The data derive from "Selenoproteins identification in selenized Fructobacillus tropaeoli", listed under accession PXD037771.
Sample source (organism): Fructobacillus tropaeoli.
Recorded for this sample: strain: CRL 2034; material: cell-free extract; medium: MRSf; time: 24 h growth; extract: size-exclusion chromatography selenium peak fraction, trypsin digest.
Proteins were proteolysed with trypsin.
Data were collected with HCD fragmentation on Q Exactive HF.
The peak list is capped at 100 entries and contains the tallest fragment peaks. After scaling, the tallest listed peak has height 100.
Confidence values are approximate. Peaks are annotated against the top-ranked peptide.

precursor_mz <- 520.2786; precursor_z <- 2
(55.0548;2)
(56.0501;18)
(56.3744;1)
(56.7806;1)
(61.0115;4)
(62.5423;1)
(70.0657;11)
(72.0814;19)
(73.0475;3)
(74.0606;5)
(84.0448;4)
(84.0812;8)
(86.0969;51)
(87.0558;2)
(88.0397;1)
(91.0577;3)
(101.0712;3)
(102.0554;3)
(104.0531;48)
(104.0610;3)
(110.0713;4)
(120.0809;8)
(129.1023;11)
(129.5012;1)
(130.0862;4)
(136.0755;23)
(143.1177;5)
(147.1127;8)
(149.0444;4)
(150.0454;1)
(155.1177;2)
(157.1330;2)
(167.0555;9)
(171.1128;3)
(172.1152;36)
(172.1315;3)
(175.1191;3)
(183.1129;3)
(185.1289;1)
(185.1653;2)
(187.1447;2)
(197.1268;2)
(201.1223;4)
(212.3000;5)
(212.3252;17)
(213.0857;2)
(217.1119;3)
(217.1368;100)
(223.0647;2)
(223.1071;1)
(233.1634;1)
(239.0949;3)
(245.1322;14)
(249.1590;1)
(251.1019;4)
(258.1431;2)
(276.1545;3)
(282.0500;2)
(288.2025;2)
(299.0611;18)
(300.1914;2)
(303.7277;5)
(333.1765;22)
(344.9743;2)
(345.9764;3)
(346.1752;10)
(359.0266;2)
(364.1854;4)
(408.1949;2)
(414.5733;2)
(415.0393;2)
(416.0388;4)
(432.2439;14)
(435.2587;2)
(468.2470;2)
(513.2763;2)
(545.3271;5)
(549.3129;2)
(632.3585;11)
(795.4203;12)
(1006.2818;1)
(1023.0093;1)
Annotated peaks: 147.1127 = y1; 276.1545 = y2; 333.1765 = y3; 432.2439 = y4; 545.3271 = y5; 632.3585 = y6; 795.4203 = y7; 245.1322 = b2; 408.1949 = b3; 129.1023 = y1-H2O; 130.0862 = y1-NH3; 258.1431 = y2-H2O; 217.1368 = a2; 183.1129 = int(SL-H2O); 201.1223 = int(SL); 223.1071 = int(YS-CO); 251.1019 = int(YS); 300.1914 = int(SLV); 346.1752 = int(LYS-H2O); 364.1854 = int(LYS); 72.0814 = immonium V; 84.0448 = immonium E-H2O; 84.0812 = immonium K-NH3; 86.0969 = immonium L/I; 102.0554 = immonium E; 104.0531 = immonium M; 136.0755 = immonium Y
Top hit: MLYSLVGEK
Conf.: very high
Also possible: none found
Formula: C47H78N10O14S; Precursor mass error: +0.7 ppm; Matched intensity: 63%; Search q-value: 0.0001